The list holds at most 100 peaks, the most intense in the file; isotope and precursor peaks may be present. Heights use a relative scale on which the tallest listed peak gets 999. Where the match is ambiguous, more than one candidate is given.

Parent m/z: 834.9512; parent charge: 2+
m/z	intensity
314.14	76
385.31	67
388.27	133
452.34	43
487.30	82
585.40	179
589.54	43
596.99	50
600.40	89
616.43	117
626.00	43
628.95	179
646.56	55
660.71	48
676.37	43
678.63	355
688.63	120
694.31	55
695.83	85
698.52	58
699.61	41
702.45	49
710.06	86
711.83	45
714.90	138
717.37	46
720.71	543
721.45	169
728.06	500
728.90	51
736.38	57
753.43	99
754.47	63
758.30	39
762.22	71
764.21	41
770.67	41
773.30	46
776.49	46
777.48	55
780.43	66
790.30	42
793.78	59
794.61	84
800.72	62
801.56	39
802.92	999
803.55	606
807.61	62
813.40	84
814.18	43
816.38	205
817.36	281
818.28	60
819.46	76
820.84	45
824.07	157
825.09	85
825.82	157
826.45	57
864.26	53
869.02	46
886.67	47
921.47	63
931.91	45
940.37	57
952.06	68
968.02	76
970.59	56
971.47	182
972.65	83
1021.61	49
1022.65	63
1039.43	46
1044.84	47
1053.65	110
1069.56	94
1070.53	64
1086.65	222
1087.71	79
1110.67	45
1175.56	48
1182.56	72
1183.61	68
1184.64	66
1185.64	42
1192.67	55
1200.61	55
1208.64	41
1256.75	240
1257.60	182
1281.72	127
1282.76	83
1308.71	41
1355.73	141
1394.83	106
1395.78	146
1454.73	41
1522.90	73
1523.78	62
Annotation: b3 = 314.14 | a4 = 385.31 | y3 = 388.27 | b5-H2O = 452.34 | y4 = 487.30 | y10 2+ = 600.40 | y5 = 616.43 | y11 2+ = 628.95 | y12 2+ = 678.63 | b7 = 698.52 | y13 2+ = 728.06 | y6-NH3 = 736.38 | y6 = 753.43 | y6 13C = 754.47 | parent-H2O 2+ = 825.82 | y8 = 971.47 | y8 13C = 972.65 | b10 = 1053.65 | y9-NH3 = 1069.56 | y9-NH3 13C = 1070.53 | y9 = 1086.65 | y9 13C = 1087.71 | y11 = 1256.75 | y11 13C = 1257.60 | b12 = 1281.72 | b12 13C = 1282.76 | y12 = 1355.73 | b13 = 1394.83 | y13 = 1454.73 | b14 = 1522.90 | b14 13C = 1523.78
Suggested sequence: TIVVGLDM[Oxidation]AHEVLQK
P(correct): 0.99
Molecular formula: C73H125N19O23S
Calculated mass: 1667.8916 Da
Error: -2.3 ppm
Cleavages seen: 12 of 14
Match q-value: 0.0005
Observed mass: 1667.888 Da
Order not shown by the fragments: T1-I2, M8-A9

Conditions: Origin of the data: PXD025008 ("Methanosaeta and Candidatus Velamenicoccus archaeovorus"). Sample conditions: run type: fraction series; organism: Methanosaeta and Candidatus Velamenicoccus archaeovorus (enrichment culture); material: cells; medium: methanogenic medium with limonene as carbon source; fraction: gel slice 02. The protease here was trypsin. Note that the data were acquired on LTQ Orbitrap Velos with CID fragmentation. Fragment tolerance: 0.5 m/z.